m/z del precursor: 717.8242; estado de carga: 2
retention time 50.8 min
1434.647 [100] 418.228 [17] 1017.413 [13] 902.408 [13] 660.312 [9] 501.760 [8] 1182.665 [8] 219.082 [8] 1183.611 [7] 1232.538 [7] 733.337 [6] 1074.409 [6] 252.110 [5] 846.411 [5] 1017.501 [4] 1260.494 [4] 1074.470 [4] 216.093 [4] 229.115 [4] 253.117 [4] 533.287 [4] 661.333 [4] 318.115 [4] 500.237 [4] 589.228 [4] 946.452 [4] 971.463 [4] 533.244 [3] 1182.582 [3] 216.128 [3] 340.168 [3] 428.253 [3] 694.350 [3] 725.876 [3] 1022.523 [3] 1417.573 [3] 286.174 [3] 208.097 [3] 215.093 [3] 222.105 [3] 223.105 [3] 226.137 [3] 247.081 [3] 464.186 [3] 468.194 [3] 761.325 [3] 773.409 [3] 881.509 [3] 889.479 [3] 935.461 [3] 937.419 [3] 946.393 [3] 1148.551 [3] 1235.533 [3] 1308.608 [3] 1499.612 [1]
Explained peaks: a2 219.082 | b3 318.115 | y3 418.228 | y8++ 501.760 | y4 533.244 | b5 589.228 | y11++ 660.312 | y6 733.337 | y7 846.411 | b8 902.408 | b9 1017.413 | b10 1074.470 | precursor 1434.647
Assignment: DMADRLAEDGWR
How sure: near certain
Also possible: -
Modified residues: none
Formula: C59H91N19O21S
Intensity explained: 57%
Backbone bonds with an ion: 8 of 11
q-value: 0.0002
Protein match: Alpha-galactosidase (LOC110529695, A0A060X3E5)
Order not fixed by the main ion series: M2-A3, A7-E8, W11-R12

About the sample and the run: organism=Oncorhynchus mykiss. Sample conditions: material: posterior intestinal mucosa; treatment: Yersinia ruckeri biotype 1 (CSF007-82) bath exposure; time: 3 days post exposure; extract: FASP tryptic digest. Digestion was done with trypsin. The spectra were recorded on TripleTOF 5600.